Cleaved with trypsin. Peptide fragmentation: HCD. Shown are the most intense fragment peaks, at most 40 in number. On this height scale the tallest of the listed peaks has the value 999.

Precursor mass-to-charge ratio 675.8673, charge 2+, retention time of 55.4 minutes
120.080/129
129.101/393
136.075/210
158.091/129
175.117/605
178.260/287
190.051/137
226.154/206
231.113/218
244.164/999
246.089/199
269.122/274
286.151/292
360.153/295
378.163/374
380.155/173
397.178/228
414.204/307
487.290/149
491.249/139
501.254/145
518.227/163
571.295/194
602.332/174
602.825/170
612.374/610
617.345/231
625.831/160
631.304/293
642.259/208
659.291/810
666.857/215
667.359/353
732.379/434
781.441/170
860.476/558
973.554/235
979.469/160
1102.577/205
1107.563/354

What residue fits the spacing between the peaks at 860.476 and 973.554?
The distance between the peaks is 113.078, which fits the residue mass of leucine or isoleucine (L/I), 113.084.

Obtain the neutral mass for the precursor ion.
1349.720 Da. Working: subtract the proton mass 1.00728 from the m/z, then multiply by 2.

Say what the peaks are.
244.164: y_2 +PK, 732.379: y_7, 860.476: y_8 +K, 973.554: y_9 +I, 487.290: y_9^2+, 602.332: y_11^2+ +TE, 378.163: b_3 +FTE, 491.249: b_4 +I, 979.469: b_9, 1107.563: b_10 +K, 602.825: b_11^2+ +P, 129.101: y_1-18, 226.154: y_2-18, 231.113: b_2-18, 360.153: b_3-18, 666.857: parent-18^2+, 667.359: parent-17^2+, 120.080: F immonium

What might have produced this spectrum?
FTEIKDSASKPK (confidence 0.99)